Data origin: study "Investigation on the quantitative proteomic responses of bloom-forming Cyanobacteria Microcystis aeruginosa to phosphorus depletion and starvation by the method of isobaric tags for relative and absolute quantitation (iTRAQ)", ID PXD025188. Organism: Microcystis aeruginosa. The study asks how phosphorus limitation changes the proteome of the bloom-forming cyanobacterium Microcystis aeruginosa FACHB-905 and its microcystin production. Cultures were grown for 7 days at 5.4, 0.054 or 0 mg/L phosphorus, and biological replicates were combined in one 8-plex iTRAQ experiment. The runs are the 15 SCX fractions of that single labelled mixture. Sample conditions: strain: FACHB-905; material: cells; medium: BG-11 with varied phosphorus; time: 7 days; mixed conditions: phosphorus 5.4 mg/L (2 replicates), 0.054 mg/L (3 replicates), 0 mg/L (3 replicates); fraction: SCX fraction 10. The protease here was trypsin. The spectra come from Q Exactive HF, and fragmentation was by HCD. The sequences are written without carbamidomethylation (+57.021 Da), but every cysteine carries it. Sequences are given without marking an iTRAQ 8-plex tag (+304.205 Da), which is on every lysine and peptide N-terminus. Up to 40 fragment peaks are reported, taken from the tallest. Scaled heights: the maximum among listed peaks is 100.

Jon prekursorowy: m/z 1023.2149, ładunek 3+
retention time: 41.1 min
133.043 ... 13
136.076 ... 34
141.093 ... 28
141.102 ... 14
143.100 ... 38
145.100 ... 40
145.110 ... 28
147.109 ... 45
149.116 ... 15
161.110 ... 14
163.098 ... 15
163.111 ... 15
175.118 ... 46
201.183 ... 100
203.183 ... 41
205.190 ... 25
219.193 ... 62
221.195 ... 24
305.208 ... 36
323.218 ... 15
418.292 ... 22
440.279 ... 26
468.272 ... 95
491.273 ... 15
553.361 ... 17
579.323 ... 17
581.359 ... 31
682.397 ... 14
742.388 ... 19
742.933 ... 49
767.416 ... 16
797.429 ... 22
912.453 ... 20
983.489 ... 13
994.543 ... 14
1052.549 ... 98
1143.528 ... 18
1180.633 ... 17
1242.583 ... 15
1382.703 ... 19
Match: YLTN[Deamidated]DACVLLDKPNVYGSIFR
Probability correct: 98%
Modifications: deamidation on N4
Elemental formula: C125[13C]14H219N33[15N]2O40S
Monoisotopic mass: 3066.6310 Da
Mass error: -2.6 ppm
Matched intensity: 45%
Bond coverage: 13 of 20
Taxon: Microcystis aeruginosa
Neutral mass: 3066.623 Da
Order taken from the database: L9-D11, P13-V15, G17-F20
Identified fragments: 133.043 -> immonium C(cam) | 136.076 -> immonium Y | 175.118 -> y1+ | 440.279 -> a1+ | 468.272 -> b1+ | 553.361 -> a2+ | 579.323 -> y5+ | 581.359 -> b2+ | 682.397 -> b3+ | 742.388 -> y6+ | 742.933 -> y10++ | 797.429 -> b4+ | 912.453 -> b5+ | 983.489 -> b6+ | 1052.549 -> y9+ | 1143.528 -> b7+ | 1242.583 -> b8+